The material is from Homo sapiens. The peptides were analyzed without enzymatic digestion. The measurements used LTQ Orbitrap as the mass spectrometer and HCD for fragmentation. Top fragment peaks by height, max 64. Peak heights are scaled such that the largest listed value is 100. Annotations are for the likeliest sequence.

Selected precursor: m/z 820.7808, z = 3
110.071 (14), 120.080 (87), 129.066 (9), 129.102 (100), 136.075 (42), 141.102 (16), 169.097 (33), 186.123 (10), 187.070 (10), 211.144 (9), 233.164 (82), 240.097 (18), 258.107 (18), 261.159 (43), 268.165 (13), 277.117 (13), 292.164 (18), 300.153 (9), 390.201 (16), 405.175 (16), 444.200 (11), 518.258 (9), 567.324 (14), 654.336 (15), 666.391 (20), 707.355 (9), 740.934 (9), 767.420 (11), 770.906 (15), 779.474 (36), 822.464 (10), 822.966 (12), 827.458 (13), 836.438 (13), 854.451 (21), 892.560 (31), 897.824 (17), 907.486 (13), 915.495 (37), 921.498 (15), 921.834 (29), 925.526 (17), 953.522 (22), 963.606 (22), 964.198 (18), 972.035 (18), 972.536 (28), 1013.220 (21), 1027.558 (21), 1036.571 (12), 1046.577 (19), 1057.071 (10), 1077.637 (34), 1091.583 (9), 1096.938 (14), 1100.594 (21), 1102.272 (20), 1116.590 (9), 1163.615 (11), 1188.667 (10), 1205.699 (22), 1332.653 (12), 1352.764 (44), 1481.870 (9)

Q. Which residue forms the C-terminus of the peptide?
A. Lysine, i.e. K.

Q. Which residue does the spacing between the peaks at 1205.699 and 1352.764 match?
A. The distance between the peaks is 147.065, which fits the residue mass of phenylalanine (F), 147.068.

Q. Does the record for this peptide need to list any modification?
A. None to report.

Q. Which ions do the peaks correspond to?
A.
- y1-H2O, 129.102
- imm F, 120.080
- a2, 233.164
- y11, 1352.764
- b2, 261.159
- imm Y, 136.075
- y15(2+), 915.495
- y6, 779.474
- y9, 1077.637
- y7, 892.560
- y16(2+)+i, 972.536
- y10, 1205.699
- y17-NH3(2+), 1027.558
- y18(2+), 1100.594
- y5, 666.391
- y16(2+), 972.035
- int(YK), 292.164
- int(EQ), 258.107
- int(EQ-H2O), 240.097
- int(FEQ), 405.175
- b3, 390.201
- y4, 567.324
- int(FE), 277.117
- y13(2+)+i, 822.966
- y13(2+), 822.464
- y10-NH3, 1188.667
- int(GE), 187.070
- b4, 518.258
- int(LGE), 300.153
- y18-H2O(2+), 1091.583
- y12(2+), 740.934

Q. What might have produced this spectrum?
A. LFEQLGEYKFQNALLVRYTK (almost certain)

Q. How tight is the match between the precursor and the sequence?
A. The expected m/z is 820.7810, making the error -0.3 ppm.